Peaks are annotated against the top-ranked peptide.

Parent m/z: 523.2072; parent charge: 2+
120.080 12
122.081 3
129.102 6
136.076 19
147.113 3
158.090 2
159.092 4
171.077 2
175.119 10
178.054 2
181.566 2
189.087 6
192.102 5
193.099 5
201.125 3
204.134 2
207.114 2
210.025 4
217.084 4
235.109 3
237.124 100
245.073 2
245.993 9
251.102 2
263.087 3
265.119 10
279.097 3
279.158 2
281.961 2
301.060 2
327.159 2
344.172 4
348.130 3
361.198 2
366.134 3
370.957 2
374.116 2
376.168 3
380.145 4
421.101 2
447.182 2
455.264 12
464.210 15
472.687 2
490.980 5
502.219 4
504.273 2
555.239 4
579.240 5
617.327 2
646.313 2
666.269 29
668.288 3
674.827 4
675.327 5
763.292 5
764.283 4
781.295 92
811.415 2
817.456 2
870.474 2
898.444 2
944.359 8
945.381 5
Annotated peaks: 175.119 is y1 | 361.198 is y2 | 464.210 is y3 | 579.240 is y4 | 666.269 is y5 | 781.295 is y6 | 944.359 is y7 | 472.687 is y7²⁺ | 265.119 is b2 | 380.145 is b3 | 158.090 is y1-NH3 | 344.172 is y2-NH3 | 447.182 is y3-NH3 | 763.292 is y6-H2O | 237.124 is a2 | 251.102 is internal YD-CO | 279.097 is internal YD | 421.101 is internal DSDC | 136.076 is Imm-Y | 159.092 is Imm-W
ID: TYDSDCWR (firm)
Monoisotopic mass: 1044.3971 Da
Mass error: +2.6 ppm
Bonds covered: 7 of 7
Protein's organism: Homo sapiens
Neutral mass: 1044.400 Da
Residues the ladder does not order: none

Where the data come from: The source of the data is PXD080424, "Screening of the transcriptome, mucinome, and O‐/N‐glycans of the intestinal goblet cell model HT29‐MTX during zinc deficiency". Species of origin: Homo sapiens. The digestion used trypsin. MS/MS on Orbitrap Eclipse, fragmentation by HCD.